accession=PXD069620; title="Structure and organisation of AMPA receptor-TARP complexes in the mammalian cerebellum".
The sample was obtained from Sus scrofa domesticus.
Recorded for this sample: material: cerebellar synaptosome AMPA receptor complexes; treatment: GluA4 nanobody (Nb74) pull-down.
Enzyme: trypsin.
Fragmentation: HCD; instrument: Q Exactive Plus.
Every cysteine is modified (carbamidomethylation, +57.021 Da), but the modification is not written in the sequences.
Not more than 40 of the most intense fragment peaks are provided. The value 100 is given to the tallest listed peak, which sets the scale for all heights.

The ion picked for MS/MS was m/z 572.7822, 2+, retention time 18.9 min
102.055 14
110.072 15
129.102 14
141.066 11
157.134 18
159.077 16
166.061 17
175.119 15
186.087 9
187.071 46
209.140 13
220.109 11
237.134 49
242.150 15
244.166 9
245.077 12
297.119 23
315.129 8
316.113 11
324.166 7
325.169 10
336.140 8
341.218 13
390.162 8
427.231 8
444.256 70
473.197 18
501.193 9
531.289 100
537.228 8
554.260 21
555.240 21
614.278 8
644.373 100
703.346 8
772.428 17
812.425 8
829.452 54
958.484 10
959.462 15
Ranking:
#1 ADEGQLSPATR - 99%
Modified residues: none; Calculated monoisotopic mass: 1143.5520 Da; Matched intensity: 66%; Bonds covered: 7 of 10; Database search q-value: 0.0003; Measured neutral mass: 1143.550 Da; Residues whose order the peaks leave open: A1-D2, P8-T10
Peaks accounted for: 102.06 Imm-E, 159.08 a(2), 175.12 y(1), 186.09 int. GQ, 187.07 b(2), 242.15 int. QL, 245.08 int. DE, 297.12 int. EGQ-H2O, 315.13 int. EGQ, 316.11 b(3), 427.23 y(4)-NH3, 444.26 y(4), 473.20 a(5), 501.19 b(5), 531.29 y(5), 614.28 b(6), 644.37 y(6), 772.43 y(7), 812.43 y(8)-NH3, 829.45 y(8)